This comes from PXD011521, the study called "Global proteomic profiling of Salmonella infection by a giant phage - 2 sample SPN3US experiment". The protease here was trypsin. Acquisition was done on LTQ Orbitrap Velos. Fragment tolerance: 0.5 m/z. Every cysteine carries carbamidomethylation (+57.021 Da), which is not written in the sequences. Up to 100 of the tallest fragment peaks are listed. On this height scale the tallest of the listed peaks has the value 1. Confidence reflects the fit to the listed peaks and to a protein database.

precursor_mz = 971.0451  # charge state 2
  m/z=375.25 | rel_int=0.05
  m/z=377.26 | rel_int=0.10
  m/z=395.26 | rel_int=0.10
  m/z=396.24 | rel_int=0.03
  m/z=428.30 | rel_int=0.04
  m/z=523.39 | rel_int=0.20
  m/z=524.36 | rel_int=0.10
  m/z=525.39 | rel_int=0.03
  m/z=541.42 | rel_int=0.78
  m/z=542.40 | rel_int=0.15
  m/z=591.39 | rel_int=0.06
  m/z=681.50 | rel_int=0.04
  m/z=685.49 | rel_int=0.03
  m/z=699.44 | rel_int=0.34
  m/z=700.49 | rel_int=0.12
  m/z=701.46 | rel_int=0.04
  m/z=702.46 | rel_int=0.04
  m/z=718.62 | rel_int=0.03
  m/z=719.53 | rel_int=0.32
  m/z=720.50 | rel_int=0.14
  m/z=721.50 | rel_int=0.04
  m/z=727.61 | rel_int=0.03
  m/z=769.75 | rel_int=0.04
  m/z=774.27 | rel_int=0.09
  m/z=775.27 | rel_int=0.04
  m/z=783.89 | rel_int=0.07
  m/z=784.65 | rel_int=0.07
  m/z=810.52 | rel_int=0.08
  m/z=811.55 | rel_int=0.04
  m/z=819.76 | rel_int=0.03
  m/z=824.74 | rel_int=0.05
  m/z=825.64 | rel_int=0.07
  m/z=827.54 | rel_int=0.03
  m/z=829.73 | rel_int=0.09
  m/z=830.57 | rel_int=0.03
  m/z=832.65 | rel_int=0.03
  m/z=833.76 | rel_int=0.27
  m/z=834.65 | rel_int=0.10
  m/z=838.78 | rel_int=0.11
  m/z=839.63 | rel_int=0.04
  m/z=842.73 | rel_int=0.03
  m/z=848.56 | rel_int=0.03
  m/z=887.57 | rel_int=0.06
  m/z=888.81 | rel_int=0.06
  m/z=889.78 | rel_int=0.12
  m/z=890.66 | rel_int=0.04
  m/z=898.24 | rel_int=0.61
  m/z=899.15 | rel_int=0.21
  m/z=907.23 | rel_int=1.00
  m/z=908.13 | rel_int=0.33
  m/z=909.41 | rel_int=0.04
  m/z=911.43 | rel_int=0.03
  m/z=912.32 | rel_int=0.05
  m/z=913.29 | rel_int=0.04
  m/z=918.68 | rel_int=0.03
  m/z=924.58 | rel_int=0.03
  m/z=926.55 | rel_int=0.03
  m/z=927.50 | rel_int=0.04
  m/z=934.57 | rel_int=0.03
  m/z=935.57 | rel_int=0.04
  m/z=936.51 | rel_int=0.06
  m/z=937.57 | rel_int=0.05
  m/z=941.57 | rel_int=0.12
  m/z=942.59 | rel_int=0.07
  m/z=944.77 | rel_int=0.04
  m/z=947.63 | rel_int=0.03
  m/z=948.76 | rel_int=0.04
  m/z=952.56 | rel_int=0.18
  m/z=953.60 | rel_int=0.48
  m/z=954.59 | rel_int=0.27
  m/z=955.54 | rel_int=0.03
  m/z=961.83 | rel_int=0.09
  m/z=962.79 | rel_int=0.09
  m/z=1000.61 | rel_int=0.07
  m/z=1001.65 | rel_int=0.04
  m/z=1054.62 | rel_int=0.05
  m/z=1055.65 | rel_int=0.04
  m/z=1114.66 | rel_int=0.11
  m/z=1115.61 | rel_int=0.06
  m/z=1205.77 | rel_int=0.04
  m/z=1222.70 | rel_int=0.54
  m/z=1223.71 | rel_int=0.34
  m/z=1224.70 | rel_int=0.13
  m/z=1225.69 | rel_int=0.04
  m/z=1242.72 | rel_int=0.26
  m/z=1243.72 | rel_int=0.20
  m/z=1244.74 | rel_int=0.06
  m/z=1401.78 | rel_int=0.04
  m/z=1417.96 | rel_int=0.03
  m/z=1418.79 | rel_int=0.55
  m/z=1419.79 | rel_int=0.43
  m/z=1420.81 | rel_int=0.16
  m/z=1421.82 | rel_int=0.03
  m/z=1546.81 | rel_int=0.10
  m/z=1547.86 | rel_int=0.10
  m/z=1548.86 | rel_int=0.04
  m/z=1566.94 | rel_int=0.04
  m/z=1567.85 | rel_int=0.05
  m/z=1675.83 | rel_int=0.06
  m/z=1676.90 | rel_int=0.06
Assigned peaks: y17 2+ (907.23); b17 2+ or y17-H2O 2+ (898.24); y14 (1418.79); y12 (1222.70); y14 M+1 (1419.79); y7 (699.44); y12 M+1 (1223.71); b6 (719.53); b16 2+ (833.76); b11 (1242.72); b4 (523.39); b11 M+1 (1243.72); b6 M+1 (720.50); y7 M+1 (700.49); y9 (941.57); b10 (1114.66); y16 2+ (838.78); b3 (395.26); b3-H2O (377.26); y15 (1546.81); y15 M+1 (1547.86); prec-H2O 2+ (961.83); y15 2+ (774.27); y16-H2O 2+ (829.73); y8-NH3 (810.52); b9 (1000.61); y9 M+1 (942.59); b8 (887.57); b10 M+1 (1115.61); b15 M+1 (1567.85); y10 (1054.62); y3 (375.25); b6-NH3 (702.46); b9 M+1 (1001.65); y7-H2O (681.50); b15 (1566.94); y12-NH3 (1205.77); y14-NH3 (1401.78); y8-NH3 M+1 (811.55); y10 M+1 (1055.65); y9-NH3 (924.58); b3 M+1 (396.24); y8 (827.54)
Putative IDs:
* KHQ[Deamidated]KPVPALNQPGGIVEK	98%
Mods: deamidation on Q3; Calculated mass: 1940.0843 Da; Explained intensity: 60%; Neutral mass: 1940.076 Da; Order taken from the database: P5-V6, P7-A8, P12-I15, E17-K18